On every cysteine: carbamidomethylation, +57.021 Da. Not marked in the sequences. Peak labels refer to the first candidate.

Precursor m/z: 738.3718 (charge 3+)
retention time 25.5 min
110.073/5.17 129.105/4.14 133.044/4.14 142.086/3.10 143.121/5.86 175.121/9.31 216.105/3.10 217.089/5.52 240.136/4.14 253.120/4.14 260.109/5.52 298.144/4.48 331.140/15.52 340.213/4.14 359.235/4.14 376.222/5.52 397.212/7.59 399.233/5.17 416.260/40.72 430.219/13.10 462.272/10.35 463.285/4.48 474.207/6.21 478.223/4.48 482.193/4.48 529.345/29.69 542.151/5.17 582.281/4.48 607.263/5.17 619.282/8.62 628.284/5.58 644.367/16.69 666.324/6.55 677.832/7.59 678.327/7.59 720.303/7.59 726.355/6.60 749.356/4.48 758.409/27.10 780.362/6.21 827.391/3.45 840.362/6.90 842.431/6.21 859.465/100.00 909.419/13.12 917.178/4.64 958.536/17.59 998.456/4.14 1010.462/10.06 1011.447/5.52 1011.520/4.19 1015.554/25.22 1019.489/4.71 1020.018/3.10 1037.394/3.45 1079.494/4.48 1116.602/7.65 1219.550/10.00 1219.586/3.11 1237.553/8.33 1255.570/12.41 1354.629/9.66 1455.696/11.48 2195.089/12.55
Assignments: 175.121: y1, 359.235: y3, 416.260: y4, 529.345: y5, 644.367: y6, 758.409: y7, 859.465: y8, 958.536: y9, 1015.554: y10, 1116.602: y11, 331.140: b3, 430.219: b4, 909.419: b8, 1010.462: b9, 1255.570: b12, 628.284: b12++, 1354.629: b13, 677.832: b13++, 1455.696: b14, 399.233: y4-NH3, 842.431: y8-NH3, 1079.494: b10-H2O, 1237.553: b12-H2O, 619.282: b12-H2O++, 110.073: imm H, 133.044: imm C(cam)
Top hit: AVCVVHNETSTGVTNDIGAIR 0.99
Modifications: only the fixed ones | Calculated mass: 2212.0906 Da | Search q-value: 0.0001 | Measured neutral mass: 2212.094 Da | Stretches of unproven order: A1-C3, V5-E8, A19-I20

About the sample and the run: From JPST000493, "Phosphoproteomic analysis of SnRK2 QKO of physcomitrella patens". Proteolysis was carried out with trypsin. Tandem mass spectra were obtained on TripleTOF 5600.